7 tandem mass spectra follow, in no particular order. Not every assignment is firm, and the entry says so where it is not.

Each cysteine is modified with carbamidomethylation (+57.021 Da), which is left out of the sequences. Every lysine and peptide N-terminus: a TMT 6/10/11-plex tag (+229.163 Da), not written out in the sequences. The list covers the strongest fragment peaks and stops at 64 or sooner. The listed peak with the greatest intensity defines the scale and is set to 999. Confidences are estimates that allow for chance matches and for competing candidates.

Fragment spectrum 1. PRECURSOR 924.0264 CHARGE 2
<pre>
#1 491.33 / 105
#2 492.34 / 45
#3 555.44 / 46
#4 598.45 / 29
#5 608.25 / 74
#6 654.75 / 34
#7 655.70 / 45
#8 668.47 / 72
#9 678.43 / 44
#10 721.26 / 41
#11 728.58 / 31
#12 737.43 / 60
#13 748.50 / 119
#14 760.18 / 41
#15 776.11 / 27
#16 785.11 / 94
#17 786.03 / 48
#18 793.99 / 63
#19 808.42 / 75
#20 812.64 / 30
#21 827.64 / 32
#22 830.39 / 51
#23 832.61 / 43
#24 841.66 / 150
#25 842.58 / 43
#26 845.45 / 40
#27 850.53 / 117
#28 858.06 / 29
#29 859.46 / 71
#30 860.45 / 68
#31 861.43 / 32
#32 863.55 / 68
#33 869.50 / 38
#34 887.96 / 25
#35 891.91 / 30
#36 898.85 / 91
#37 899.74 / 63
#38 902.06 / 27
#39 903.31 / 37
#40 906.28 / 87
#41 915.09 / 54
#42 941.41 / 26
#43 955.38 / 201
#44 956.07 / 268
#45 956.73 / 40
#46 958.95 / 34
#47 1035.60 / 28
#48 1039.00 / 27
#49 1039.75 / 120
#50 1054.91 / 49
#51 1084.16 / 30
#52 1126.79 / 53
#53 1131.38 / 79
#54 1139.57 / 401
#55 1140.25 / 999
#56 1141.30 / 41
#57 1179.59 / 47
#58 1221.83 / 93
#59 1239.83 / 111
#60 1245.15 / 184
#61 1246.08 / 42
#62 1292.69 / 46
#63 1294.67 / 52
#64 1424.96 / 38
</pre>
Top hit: VLILGSGGLSIGQAGEF
Confidence in the match: fairly high
Fragment assignments: 608.25 is y6; 721.26 is y7 +I; 808.42 is y8 +S; 1035.60 is y11 +GGL; 1179.59 is y13 +GS; 1292.69 is y14 +L; 555.44 is b3 +VLI; 668.47 is b4 +L; 812.64 is b6 +GS; 869.50 is b7 +G; 1039.75 is b9 +GL; 1126.79 is b10 +S; 1239.83 is b11 +I; 1424.96 is b13 +GQ; 1221.83 is b11-H2O; 841.66 is a7; 915.09 is parent-H2O 2+

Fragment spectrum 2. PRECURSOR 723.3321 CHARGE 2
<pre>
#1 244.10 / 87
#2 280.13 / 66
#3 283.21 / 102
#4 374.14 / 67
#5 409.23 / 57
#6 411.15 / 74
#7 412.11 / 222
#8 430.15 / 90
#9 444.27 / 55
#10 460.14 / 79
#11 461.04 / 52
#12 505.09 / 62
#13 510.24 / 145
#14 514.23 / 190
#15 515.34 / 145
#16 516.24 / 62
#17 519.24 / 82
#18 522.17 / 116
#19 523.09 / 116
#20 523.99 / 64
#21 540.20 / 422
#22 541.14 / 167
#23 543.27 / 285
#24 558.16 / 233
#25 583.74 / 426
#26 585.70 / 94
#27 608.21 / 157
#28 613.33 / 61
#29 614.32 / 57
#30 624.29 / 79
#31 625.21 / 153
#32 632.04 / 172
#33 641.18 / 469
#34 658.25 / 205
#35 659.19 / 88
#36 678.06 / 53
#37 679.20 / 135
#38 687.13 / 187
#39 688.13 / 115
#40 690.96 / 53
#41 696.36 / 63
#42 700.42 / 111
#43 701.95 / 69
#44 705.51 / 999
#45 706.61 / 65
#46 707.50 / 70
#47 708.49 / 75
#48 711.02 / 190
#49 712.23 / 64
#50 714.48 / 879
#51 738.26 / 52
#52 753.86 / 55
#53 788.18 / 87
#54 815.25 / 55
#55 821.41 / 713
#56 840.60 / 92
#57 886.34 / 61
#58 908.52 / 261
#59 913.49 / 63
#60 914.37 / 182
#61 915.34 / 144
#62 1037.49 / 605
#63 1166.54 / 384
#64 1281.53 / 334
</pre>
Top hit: DVVDYSEENF
Confidence in the match: high
Fragment assignments: 280.13 is y2 +NF; 409.23 is y3 +E; 625.21 is y5 +SE; 788.18 is y6 +Y; 444.27 is b2 +DV; 543.27 is b3 +V; 658.25 is b4 +D; 821.41 is b5 +Y; 908.52 is b6 +S; 1037.49 is b7 +E; 1166.54 is b8 +E; 608.21 is y5-NH3; 886.34 is y7-NH3; 714.48 is parent-H2O 2+; 659.19 is b4 isotope

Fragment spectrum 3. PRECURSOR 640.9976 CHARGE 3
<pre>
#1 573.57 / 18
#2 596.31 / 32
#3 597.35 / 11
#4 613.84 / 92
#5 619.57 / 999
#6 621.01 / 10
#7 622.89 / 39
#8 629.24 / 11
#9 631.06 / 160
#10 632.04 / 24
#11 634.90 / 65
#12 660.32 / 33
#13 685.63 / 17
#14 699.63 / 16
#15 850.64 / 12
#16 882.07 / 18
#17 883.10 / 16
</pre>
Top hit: NRQPQYEDHM[Oxidation]K isolated at M+1
Confidence in the match: very low
Fragment assignments: 660.32 is y3 +HM[Oxidation]K; 631.06 is b8 2+; 634.90 is parent-H2O 3+

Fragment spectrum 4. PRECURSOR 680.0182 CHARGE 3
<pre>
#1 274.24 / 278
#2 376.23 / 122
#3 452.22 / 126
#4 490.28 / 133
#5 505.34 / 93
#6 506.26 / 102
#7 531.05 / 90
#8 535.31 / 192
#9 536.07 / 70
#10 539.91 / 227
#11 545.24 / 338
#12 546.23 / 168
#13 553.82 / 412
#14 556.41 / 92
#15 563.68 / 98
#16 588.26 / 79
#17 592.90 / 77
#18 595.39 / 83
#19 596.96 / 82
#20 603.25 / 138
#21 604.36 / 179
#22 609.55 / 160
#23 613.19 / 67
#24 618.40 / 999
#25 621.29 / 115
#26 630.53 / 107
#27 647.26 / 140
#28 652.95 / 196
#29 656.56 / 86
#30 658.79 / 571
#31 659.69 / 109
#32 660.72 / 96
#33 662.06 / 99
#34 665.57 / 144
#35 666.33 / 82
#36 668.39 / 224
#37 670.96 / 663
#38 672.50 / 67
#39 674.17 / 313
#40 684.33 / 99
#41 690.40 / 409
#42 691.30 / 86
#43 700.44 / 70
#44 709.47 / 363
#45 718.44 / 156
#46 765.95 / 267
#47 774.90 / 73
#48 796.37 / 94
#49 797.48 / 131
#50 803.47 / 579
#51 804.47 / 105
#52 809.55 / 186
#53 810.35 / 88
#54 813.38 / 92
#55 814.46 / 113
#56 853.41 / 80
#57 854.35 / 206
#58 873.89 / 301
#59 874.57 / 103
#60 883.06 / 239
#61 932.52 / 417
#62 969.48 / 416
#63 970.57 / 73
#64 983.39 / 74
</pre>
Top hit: YYQLGDHELSLSEVR
Confidence in the match: high
Fragment assignments: 274.24 is y2 +VR; 490.28 is y4 +SE; 603.25 is y5 +L; 690.40 is y6 +S; 803.47 is y7 +L; 535.31 is y9 2+ +HE; 592.90 is y10 2+ +D; 621.29 is y11 2+ +G; 556.41 is b2 +YY; 684.33 is b3 +Q; 797.48 is b4 +L; 969.48 is b6 +GD; 553.82 is b7 2+ +H; 618.40 is b8 2+ +E; 718.44 is b10 2+ +LS; 774.90 is b11 2+ +L; 883.06 is b13 2+ +SE; 672.50 is y6-H2O; 709.47 is b10-H2O 2+; 765.95 is b11-H2O 2+; 809.55 is b12-H2O 2+; 932.52 is y8 or b14 2+; 674.17 is parent-H2O 3+; 691.30 is y6 isotope; 804.47 is y7 isotope; 970.57 is b6 isotope

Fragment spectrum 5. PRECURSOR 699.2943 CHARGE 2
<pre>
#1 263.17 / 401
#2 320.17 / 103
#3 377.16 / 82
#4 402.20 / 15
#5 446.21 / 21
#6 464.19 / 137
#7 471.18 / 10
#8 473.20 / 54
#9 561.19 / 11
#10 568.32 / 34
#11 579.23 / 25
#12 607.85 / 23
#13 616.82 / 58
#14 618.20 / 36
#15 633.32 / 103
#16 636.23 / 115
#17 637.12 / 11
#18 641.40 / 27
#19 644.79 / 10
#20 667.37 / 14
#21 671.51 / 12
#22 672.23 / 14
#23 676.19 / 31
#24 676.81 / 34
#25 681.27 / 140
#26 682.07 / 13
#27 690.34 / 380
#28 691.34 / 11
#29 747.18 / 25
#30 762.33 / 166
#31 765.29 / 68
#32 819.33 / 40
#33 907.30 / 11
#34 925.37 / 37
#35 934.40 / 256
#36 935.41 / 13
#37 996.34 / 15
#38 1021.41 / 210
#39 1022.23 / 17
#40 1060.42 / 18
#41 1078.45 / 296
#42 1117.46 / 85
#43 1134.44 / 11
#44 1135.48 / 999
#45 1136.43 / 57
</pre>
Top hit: GDACEGDSGGPF
Confidence in the match: high
Fragment assignments: 263.17 is y2 +PF; 320.17 is y3 +G; 377.16 is y4 +G; 464.19 is y5 +S; 579.23 is y6 +D; 636.23 is y7 +G; 765.29 is y8 +E; 925.37 is y9 +C; 402.20 is b2 +GD; 473.20 is b3 +A; 633.32 is b4 +C; 762.33 is b5 +E; 819.33 is b6 +G; 934.40 is b7 +D; 1021.41 is b8 +S; 1078.45 is b9 +G; 1135.48 is b10 +G; 446.21 is y5-H2O; 561.19 is y6-H2O; 618.20 is y7-H2O; 747.18 is y8-H2O; 907.30 is y9-H2O; 1060.42 is b9-H2O; 1117.46 is b10-H2O; 690.34 is parent-H2O 2+; 637.12 is y7 isotope; 935.41 is b7 isotope; 1022.23 is b8 isotope; 1136.43 is b10 isotope

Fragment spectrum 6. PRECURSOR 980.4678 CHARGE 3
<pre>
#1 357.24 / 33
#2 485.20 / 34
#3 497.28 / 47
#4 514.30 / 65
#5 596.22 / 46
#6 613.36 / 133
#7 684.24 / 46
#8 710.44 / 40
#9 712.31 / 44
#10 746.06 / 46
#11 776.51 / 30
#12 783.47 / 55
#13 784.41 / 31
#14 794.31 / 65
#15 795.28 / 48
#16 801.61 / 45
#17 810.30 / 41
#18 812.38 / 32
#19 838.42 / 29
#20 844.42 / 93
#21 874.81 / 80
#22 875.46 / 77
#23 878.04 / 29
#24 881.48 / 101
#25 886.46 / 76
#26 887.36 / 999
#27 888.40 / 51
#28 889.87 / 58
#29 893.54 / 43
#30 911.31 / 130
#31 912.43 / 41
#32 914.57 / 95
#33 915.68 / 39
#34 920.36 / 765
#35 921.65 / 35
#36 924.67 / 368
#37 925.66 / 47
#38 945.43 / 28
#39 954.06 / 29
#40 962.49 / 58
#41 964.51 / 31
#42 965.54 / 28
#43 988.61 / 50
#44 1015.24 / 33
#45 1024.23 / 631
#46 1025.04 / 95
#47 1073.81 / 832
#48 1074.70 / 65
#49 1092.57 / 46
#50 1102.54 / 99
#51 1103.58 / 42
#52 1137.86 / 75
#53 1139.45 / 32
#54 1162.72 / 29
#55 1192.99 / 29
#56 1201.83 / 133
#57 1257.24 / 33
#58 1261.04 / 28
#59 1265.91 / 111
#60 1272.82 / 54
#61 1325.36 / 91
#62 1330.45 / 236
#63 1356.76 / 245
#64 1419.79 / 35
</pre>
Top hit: VAEDLESEGLM[Oxidation]AEEVQAVQQQEVY
Confidence in the match: fairly high
Fragment assignments: 794.31 is y6; 893.54 is y7 +V; 964.51 is y8 +A; 1092.57 is y9 +Q; 886.46 is b6; 1102.54 is b8 +SE; 1272.82 is b10 +GL; 1419.79 is b11 +M[Oxidation]; 746.06 is b12 2+ +A; 924.67 is b15 2+ +EEV; 988.61 is b16 2+ +Q; 1024.23 is b17 2+ +A; 1073.81 is b18 2+ +V; 1201.83 is b20 2+ +QQ; 1265.91 is b21 2+ +Q; 1330.45 is b22 2+ +E; 1103.58 is b8 isotope

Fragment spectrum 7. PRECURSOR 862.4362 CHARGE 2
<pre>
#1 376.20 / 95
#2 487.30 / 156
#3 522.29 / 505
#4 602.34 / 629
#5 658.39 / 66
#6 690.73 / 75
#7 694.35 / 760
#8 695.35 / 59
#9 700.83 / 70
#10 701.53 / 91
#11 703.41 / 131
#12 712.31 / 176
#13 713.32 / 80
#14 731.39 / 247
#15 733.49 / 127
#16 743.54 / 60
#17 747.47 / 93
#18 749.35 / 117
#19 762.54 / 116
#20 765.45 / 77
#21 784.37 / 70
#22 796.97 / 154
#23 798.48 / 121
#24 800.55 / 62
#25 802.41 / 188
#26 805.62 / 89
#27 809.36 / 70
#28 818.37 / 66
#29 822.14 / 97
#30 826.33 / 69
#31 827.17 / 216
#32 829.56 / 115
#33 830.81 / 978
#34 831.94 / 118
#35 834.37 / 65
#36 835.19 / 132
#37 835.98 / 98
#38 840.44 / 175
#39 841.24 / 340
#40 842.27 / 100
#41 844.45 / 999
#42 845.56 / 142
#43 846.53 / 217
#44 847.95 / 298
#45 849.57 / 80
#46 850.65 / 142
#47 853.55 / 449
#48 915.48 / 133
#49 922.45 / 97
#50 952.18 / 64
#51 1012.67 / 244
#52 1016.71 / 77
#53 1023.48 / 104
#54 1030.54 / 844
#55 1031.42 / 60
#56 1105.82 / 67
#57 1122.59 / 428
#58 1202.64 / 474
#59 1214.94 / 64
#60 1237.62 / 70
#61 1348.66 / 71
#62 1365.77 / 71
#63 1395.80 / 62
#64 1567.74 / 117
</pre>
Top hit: EQDTVLDGDFTVR
Confidence in the match: high
Fragment assignments: 522.29 is y4; 694.35 is y6 +GD; 809.36 is y7 +D; 922.45 is y8 +L; 1122.59 is y10 +TV; 1237.62 is y11 +D; 1365.77 is y12 +Q; 487.30 is b2 +EQ; 602.34 is b3 +D; 703.41 is b4 +T; 802.41 is b5 +V; 915.48 is b6 +L; 1030.54 is b7 +D; 1202.64 is b9 +GD; 1348.66 is y12-NH3; 784.37 is b5-H2O; 853.55 is parent-H2O 2+; 695.35 is y6 isotope; 1031.42 is b7 isotope

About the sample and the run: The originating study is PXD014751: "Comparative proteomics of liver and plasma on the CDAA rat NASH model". Species sampled: Rattus norvegicus. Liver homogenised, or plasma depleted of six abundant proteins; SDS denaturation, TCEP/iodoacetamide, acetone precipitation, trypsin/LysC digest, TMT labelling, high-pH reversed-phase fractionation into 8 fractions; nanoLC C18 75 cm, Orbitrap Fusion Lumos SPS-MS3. Conditions of this sample: strain: Han Wistar (RjHan:WI); time: 12 weeks on diet; diet: CDAA and CSAA animals mixed in one TMT plex. The proteins underwent trypsin digestion. Instrument: Orbitrap Fusion Lumos; fragmentation: CID. Expect fragment mass errors of up to 0.5 m/z.